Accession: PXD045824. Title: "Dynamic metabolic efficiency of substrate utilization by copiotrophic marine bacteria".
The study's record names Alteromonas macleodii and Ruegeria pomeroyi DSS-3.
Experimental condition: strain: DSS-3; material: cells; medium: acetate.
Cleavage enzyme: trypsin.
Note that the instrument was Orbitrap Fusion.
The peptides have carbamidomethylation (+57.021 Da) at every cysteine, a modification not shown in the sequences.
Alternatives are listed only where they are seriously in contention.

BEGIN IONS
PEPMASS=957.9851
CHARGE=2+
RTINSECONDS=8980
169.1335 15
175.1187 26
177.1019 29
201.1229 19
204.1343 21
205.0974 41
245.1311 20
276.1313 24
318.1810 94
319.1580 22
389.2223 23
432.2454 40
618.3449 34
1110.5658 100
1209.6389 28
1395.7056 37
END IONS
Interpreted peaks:
- 177.1019: a2
- 201.1229: int. VT
- 204.1343: y2
- 205.0974: b2
- 245.1311: int. LM
- 318.1810: b3
- 319.1580: y3
- 432.2454: y4
- 618.3449: y6
- 1110.5658: y10
- 1209.6389: y11
- 1395.7056: y13
Proposed sequence: GFLMADAVYEVTSVLDGK
Chance of being right: 90%
Modified residues: none
Elemental formula: C86H135N19O28S
Monoisotopic mass: 1913.9445 Da
Explained intensity: 85%
Backbone bonds with an ion: 9 of 17
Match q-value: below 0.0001
Taxon: Ruegeria pomeroyi